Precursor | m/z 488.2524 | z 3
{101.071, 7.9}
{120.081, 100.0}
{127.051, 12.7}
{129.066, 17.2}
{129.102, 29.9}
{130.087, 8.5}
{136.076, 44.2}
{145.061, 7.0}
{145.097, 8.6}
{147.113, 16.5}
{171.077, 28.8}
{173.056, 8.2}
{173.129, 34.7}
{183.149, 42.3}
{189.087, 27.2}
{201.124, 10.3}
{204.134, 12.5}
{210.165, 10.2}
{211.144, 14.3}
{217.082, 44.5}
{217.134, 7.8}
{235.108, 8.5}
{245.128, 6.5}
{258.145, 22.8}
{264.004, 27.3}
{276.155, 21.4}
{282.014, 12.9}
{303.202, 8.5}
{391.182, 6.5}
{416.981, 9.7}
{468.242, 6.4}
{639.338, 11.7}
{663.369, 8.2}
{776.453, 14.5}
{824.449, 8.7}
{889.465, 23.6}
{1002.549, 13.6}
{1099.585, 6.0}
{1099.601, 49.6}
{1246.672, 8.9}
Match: TDFPIEQLKDEK, probability 99%
Formula: C65H103N15O23
Bond coverage: 7 of 11
Organism: Bacillus subtilis
Peak labels:
* 101.071 = Q immonium
* 120.081 = F immonium
* 129.102 = y1-H2O
* 130.087 = y1-NH3
* 147.113 = y1
* 183.149 = int. PI-CO
* 189.087 = a2
* 211.144 = int. PI
* 217.082 = b2
* 217.134 = int. FP-CO
* 245.128 = int. FP
* 258.145 = y2-H2O
* 276.155 = y2
* 391.182 = y3
* 468.242 = int. PIEQ
* 889.465 = y7
* 1002.549 = y8
* 1099.601 = y9
* 1246.672 = y10

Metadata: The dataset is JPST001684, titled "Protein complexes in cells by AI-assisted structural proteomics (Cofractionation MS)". The biological material was derived from Bacillus subtilis subsp. subtilis str. 168. Proteins were digested with trypsin. Note that the instrument was Q Exactive.